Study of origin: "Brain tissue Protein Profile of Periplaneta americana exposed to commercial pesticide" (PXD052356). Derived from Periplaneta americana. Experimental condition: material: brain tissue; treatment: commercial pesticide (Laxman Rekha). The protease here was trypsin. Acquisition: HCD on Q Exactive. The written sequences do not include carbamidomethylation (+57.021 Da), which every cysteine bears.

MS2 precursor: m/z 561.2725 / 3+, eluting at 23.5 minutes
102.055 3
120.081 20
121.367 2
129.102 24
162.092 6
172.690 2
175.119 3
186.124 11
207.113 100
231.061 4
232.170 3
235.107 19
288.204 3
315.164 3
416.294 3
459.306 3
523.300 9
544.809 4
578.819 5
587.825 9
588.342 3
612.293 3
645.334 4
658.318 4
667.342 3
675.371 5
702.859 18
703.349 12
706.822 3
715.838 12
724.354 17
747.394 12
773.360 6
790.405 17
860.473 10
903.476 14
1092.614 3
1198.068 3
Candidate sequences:
* SFDDEGKIDSEK[+43.0058]LR | 85%
Modified residues: carbamylation on K12; Molecular formula: C70H112N20O28; Mass error: +0.1 ppm; Matched intensity: 64%; Measured neutral mass: 1680.796 Da; Stretches of unproven order: S1-F2, D3-E5, G6-K7
Peak identities: immonium E (102.055), immonium F (120.081), y1 (175.119), internal GK (186.124), a2 (207.113), internal DD (231.061), b2 (235.107), y2 (288.204), internal EGK (315.164), y3 (459.306), y9^2+ (544.809), y4 (588.342), y11-NH3^2+ (658.318), y5 (675.371), y12-NH3^2+ (715.838), y12^2+ (724.354), y6 (790.405), y7 (903.476)